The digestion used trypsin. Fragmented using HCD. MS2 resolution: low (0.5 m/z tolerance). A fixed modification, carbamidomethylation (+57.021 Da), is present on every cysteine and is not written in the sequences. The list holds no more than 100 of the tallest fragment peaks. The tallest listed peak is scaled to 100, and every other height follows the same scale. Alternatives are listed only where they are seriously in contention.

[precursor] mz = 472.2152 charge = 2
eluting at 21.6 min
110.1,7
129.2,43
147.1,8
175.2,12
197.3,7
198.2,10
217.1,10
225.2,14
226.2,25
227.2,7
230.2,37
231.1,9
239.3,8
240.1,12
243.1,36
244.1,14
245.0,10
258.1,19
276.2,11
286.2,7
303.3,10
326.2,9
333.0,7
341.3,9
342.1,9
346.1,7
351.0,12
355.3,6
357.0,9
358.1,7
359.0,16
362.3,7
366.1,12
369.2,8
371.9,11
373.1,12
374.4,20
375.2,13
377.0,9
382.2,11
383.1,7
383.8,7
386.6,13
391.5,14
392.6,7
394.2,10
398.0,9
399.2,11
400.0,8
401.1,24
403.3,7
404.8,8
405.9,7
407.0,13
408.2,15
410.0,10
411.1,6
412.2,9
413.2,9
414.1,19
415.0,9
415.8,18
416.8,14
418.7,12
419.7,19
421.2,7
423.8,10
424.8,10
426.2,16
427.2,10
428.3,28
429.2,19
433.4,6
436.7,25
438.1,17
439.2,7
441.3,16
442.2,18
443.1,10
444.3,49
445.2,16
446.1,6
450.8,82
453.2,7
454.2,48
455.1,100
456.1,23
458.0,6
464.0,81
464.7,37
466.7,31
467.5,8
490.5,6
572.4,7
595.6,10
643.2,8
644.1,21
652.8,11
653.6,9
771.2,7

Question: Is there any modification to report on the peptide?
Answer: Modifications to report: none.

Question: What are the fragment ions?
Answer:
ion	m/z
y_1 +R	175.2
y_3 +PE	401.1
y_5 +GN	572.4
b_2 +QN	243.1
y_2-H2O	286.2
b_2-H2O	225.2
b_2-NH3	226.2
precursor-NH3++	464.0

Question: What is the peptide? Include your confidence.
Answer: QNEGNPER 0.95

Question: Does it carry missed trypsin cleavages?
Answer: No.

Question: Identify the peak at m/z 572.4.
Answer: The ion y_5 accounts for m/z 572.4: the last 5 residues (GNPER), charge 1+.